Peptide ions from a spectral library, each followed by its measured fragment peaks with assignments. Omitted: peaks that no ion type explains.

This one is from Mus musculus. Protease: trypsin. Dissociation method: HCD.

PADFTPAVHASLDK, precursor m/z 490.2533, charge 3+
1038.56 ... 15 = y10 / 937.51 ... 100 = y9 / 919.50 ... 10 = y9-H2O / 840.46 ... 22 = y8 / 769.42 ... 21 = y7 / 700.33 ... 9 = b7 / 670.35 ... 47 = y6 / 563.29 ... 9 = internal PAVHAS
538.76 ... 4 = b11-H2O²⁺ / 533.29 ... 37 = y5 / 532.24 ... 24 = b5 / 519.78 ... 12 = y10²⁺ / 514.23 ... 19 = b5-H2O / 510.78 ... 5 = y10-H2O²⁺ / 504.25 ... 7 = b10²⁺ / 476.26 ... 16 = internal PAVHA
469.26 ... 65 = y9²⁺ / 462.26 ... 20 = y4 / 435.19 ... 8 = internal ADFT / 431.19 ... 10 = b4 / 420.73 ... 4 = y8²⁺ / 405.22 ... 8 = internal PAVH / 403.20 ... 11 = a4 / 385.21 ... 6 = y7²⁺
375.22 ... 5 = y3 / 364.15 ... 9 = internal DFT / 346.14 ... 6 = internal DFT-H2O / 335.68 ... 29 = y6²⁺ / 334.14 ... 14 = internal ADF / 296.14 ... 6 = internal HAS / 284.12 ... 45 = b3 / 270.14 ... 5 = internal TPA
268.16 ... 8 = internal PAV / 263.10 ... 33 = internal DF / 262.14 ... 23 = y2 / 249.12 ... 10 = internal FT / 235.11 ... 41 = internal DF-CO / 221.13 ... 14 = internal FT-CO / 209.10 ... 13 = internal HA / 187.07 ... 8 = internal AD
169.10 ... 65 = b2 / 159.08 ... 8 = internal AS / 147.11 ... 39 = y1 / 141.10 ... 98 = a2 / 141.07 ... 5 = internal AS-H2O / 130.09 ... 37 = y1-NH3 / 129.10 ... 42 = y1-H2O / 120.08 ... 77 = imm(F)
110.07 ... 61 = imm(H)
Chance of being right: 0.99

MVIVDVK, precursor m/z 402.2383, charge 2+
672.43 ... 18 = y6 / 573.36 ... 47 = y5 / 555.35 ... 1 = y5-H2O / 460.28 ... 19 = y4 / 442.27 ... 1 = y4-H2O / 427.25 ... 10 = internal VIVD / 361.21 ... 21 = y3 / 344.20 ... 3 = b3
343.20 ... 1 = y3-H2O / 328.19 ... 31 = internal IVD / 314.17 ... 2 = internal VDV / 312.23 ... 1 = internal VIV / 246.18 ... 44 = y2 / 231.12 ... 23 = b2 / 228.17 ... 4 = y2-H2O / 215.10 ... 3 = internal VD
213.16 ... 15 = internal VI / 203.12 ... 100 = a2 / 187.11 ... 4 = internal VD-CO / 185.16 ... 13 = internal VI-CO / 147.11 ... 22 = y1 / 130.09 ... 6 = y1-NH3 / 129.10 ... 18 = y1-H2O / 104.05 ... 54 = imm(M)
Chance of being right: 0.99